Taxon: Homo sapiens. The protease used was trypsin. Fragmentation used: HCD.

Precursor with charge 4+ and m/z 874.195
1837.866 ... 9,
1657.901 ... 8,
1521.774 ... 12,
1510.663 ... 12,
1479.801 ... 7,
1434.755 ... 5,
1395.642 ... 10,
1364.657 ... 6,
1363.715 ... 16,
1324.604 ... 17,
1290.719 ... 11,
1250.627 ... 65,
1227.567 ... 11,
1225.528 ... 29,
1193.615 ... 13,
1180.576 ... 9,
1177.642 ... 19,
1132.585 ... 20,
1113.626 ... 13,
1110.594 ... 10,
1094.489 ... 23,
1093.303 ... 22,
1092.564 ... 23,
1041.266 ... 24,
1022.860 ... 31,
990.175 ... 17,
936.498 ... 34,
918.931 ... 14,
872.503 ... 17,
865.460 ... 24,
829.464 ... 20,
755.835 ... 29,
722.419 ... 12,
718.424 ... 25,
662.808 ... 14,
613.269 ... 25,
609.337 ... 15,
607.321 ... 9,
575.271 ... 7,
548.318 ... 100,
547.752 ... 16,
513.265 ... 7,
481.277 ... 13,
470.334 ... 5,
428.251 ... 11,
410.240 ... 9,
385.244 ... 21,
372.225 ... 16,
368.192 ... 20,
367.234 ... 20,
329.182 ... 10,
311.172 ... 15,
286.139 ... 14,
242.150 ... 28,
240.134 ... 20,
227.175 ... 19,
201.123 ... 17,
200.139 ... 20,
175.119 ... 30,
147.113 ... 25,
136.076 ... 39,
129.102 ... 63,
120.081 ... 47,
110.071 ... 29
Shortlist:
1) LQVEHPC[+57.0215]TEMVADVNLPAAQLQIAM[+15.9949]GIPLYR, confident, 99%
Modified residues: carbamidomethylation on C7 and oxidation on M25; Chemical formula: C153H249N41O46S3; Calculated mass: 3492.7568 Da; Share of listed intensity explained: 51%; Backbone bonds with an ion: 15 of 30; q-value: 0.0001
Fragment ions: 110.07 [immonium H]; 136.08 [immonium Y]; 175.12 [y1]; 240.13 [internal-PAA]; 242.15 [b2]; 286.14 [internal-VAD]; 368.19 [internal-PAAQ]; 481.28 [internal-PAAQL]; 547.75 [b9++]; 548.32 [y4]; 607.32 [b5]; 609.34 [internal-PAAQLQ]; 613.27 [b10++]; 662.81 [b11++]; 718.42 [y6]; 755.84 [b13++]; 829.46 [y15++]; 865.46 [y7]; 872.50 [y8-CH4SO]; 918.93 [b16++]; 936.50 [y8]; 1094.49 [b9]; 1177.64 [y10]; 1225.53 [b10]; 1290.72 [y11]; 1324.60 [b11]; 1395.64 [b12]; 1510.66 [b13]; 1657.90 [y15]